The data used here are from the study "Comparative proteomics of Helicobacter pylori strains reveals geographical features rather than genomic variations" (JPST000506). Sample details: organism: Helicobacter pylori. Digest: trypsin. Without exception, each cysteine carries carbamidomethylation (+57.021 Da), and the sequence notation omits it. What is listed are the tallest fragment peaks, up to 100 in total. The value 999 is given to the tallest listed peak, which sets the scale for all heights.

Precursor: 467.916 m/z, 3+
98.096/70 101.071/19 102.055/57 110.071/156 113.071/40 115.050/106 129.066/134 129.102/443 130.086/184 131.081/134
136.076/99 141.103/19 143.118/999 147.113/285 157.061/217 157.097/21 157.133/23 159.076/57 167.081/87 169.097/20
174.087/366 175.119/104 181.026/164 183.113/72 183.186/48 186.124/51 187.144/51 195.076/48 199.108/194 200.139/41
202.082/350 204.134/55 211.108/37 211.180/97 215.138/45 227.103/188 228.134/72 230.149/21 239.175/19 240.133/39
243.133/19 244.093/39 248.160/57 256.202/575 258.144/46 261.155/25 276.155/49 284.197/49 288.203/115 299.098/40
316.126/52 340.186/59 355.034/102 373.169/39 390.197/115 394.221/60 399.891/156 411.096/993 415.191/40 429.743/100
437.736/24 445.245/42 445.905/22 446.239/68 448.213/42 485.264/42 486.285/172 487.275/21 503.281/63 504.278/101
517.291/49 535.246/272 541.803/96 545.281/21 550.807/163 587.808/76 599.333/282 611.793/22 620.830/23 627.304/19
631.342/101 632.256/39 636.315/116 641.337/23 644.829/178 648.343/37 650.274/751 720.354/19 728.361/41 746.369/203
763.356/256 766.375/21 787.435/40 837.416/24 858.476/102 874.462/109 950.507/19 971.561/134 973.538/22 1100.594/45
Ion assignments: 147.113 = y1 +K | 276.155 = y2 +E | 390.197 = y3 +N | 503.281 = y4 +I | 631.342 = y6 +GA | 746.369 = y7 +D | 874.462 = y8 +K | 437.736 = y8++ | 973.538 = y9 +V | 487.275 = y9++ | 587.808 = y11++ +SN | 644.829 = y12++ +N | 228.134 = b2 +IN | 129.102 = y1-H2O | 130.086 = y1-NH3 | 258.144 = y2-H2O | 373.169 = y3-NH3 | 728.361 = y7-H2O | 636.315 = y12-NH3++ | 211.108 = b2-NH3 | 200.139 = a2 | 102.055 = imm. E
Peptide: INSNVKDGAINEK
Conf.: 0.80
Not ruled out: INSNVKN(+0.98)GAINEK - 0.05
More than one peptide fits the precursor and some of the fragments.
Precursor neutral mass: 1400.726 Da